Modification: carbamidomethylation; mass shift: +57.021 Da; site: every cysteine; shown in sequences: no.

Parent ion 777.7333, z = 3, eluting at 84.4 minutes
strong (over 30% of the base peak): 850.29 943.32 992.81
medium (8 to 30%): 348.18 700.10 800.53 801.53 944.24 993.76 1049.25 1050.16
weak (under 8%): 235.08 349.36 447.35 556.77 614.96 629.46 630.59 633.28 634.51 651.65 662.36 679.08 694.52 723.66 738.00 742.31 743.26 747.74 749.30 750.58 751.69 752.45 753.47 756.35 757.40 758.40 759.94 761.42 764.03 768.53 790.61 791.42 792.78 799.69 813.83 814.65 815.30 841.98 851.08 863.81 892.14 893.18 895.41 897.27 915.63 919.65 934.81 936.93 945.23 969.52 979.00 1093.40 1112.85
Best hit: SFLVWVNEEDHLRVISMEK [near certain, 99%]
Modifications: none
Chemical formula: C105H163N27O31S
Monoisotopic mass: 2330.1729 Da
Error: +2.2 ppm
Backbone bonds with an ion: 7 of 18
Taxon: Mus musculus
Annotated peaks: 556.77 [y9²⁺], 800.53 [y13²⁺], 850.29 [y14²⁺], 943.32 [y15²⁺], 992.81 [y16²⁺], 1049.25 [y17²⁺], 700.10 [y17³⁺], 235.08 [b2], 348.18 [b3], 447.35 [b4], 633.28 [b5], 919.65 [b15²⁺]

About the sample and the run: This one is from Mus musculus. Proteins were subjected to digestion with trypsin. Recorded with CID fragmentation (instrument: LTQ Orbitrap Elite). Low-resolution MS/MS; allow 0.5 m/z on fragment masses.